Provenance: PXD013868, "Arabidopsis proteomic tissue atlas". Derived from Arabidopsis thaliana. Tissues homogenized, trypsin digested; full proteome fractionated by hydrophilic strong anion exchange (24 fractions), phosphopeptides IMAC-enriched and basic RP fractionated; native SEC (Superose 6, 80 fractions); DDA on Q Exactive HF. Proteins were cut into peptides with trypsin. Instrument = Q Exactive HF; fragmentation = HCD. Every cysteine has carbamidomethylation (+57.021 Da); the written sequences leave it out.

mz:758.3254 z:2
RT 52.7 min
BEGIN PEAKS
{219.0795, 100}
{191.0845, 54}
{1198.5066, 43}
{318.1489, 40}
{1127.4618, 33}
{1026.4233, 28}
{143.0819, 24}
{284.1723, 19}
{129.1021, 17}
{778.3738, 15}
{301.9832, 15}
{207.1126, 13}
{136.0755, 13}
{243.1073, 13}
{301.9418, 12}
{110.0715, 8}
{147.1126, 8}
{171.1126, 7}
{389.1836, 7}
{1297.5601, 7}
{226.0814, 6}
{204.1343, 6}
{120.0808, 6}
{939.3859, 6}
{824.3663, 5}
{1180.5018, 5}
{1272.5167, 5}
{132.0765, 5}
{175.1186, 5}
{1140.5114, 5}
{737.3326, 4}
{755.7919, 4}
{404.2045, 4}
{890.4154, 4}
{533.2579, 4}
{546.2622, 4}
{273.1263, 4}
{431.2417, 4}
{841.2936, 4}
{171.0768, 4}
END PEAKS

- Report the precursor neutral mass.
  1514.636 Da, obtained as 2 × (m/z − 1.00728).

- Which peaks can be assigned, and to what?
  110.0715 is immonium H, 120.0808 is immonium F, 129.1021 is y1-H2O, 136.0755 is immonium Y, 147.1126 is y1, 171.1126 is internal VA, 191.0845 is a2, 219.0795 is b2, 284.1723 is y2, 318.1489 is b3, 389.1836 is b4, 431.2417 is y3, 546.2622 is y4, 824.3663 is y6, 939.3859 is y7, 1026.4233 is y8, 1127.4618 is y9, 1180.5018 is y10-H2O, 1198.5066 is y10, 1297.5601 is y11

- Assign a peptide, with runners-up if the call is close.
  SMVATSDYDDFHK
Certainty: very strong

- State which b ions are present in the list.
  b2, b3 and b4.